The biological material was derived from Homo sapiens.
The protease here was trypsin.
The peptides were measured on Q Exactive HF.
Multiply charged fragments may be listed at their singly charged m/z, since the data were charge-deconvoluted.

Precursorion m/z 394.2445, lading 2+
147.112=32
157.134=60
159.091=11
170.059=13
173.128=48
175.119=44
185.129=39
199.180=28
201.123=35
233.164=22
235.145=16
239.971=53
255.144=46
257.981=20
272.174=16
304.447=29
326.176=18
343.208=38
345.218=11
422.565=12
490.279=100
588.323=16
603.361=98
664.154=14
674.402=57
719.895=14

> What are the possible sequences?
LALFAPR [very strong]

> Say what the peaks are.
175.12 (y1 +R) | 272.17 (y2 +P) | 343.21 (y3 +A) | 490.28 (y4 +F) | 603.36 (y5 +L) | 674.40 (y6 +A) | 185.13 (b2 +LA) | 255.14 (y2-NH3) | 157.13 (a2)

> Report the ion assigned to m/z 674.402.
At m/z 674.402: y6, corresponding to the last 6 residues (ALFAPR), charge 1+.

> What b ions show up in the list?
b2.